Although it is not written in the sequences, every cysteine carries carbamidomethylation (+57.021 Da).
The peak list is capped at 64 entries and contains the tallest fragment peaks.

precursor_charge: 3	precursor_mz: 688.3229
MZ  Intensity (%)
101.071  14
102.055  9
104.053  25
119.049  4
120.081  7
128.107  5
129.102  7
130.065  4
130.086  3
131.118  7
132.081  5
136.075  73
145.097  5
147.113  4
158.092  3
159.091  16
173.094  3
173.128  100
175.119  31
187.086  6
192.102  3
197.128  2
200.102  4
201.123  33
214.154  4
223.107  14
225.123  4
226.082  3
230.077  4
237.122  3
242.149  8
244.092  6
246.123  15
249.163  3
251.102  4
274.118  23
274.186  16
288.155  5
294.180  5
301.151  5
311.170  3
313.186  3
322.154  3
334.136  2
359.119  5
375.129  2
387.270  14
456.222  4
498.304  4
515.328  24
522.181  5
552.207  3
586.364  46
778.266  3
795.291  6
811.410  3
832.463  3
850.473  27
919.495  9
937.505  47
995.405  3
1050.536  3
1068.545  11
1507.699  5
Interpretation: TVAW[Oxidation]YDNEMSYTAQLVR (confident, 98%)
Molecular formula: C91H135N23O30S
Precursor mass error: +0.1 ppm
Explained intensity: 85%
Bond coverage: 9 of 16
Neutral mass: 2061.947 Da
Fragment annotation: 101.071 (immonium Q) | 102.055 (immonium E) | 104.053 (immonium M) | 136.075 (immonium Y) | 158.092 (y1-NH3+) | 159.091 (immonium W) | 173.128 (a2+) | 175.119 (y1+) | 200.102 (int. AQ) | 201.123 (b2+) | 214.154 (int. QL-CO) | 223.107 (int. SY-CO) | 226.082 (int. NE-H2O) | 230.077 (int. DN) | 242.149 (int. QL) | 244.092 (int. NE) | 246.123 (int. AW[Oxidation]-CO) | 251.102 (int. SY) | 274.118 (int. AW[Oxidation]) | 274.186 (y2+) | 301.151 (int. TAQ) | 313.186 (int. AQL) | 359.119 (int. DNE) | 375.129 (int. NEM) | 387.270 (y3+) | 456.222 (b4-H2O+) | 498.304 (y4-NH3+) | 515.328 (y4+) | 522.181 (int. YDNE) | 552.207 (int. AW[Oxidation]YD) | 586.364 (y5+) | 832.463 (y7-H2O+) | 850.473 (y7+) | 919.495 (y8-H2O+) | 937.505 (y8+) | 995.405 (b8+) | 1050.536 (y9-H2O+) | 1068.545 (y9+)

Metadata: Cleavage enzyme: trypsin. Measured on Q Exactive. Fragment m/z values are singly charged equivalents where a charge could be assigned, and as recorded otherwise.